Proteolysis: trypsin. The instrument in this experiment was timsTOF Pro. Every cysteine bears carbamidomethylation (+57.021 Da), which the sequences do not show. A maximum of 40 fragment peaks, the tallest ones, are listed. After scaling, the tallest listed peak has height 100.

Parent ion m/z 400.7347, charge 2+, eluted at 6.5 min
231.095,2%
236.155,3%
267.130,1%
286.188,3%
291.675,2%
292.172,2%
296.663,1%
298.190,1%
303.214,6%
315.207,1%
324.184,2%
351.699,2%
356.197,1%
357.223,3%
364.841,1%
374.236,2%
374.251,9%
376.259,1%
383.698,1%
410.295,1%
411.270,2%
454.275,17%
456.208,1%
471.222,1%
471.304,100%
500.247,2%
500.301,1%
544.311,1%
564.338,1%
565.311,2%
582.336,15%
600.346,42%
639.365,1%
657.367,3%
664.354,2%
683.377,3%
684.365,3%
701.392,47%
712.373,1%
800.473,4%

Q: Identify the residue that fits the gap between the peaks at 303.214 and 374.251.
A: The spacing comes out at 71.037. That corresponds to alanine (A), residue mass 71.037.

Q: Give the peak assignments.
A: y2 = 303.214 | y3 = 374.251 | y4 = 471.304 | y4²⁺ = 236.155 | y5 = 600.346 | y6 = 701.392 | y2-NH3 = 286.188 | y3-NH3 = 357.223 | y4-NH3 = 454.275 | y5-H2O = 582.336 | y5-H2O²⁺ = 291.675 | y6-H2O = 683.377 | y6-NH3 = 684.365 | int(TE) = 231.095

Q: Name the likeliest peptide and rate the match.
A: VTEPAKR
P(correct): 99%
Other contenders: n/a

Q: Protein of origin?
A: Electron transfer flavoprotein subunit beta (CCNA_00764, A0A0H3C4K0), residues 220 to 226.

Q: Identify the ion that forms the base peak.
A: The annotation at m/z 471.304 is y4, which stands for the last 4 residues (PAKR), charge 1+.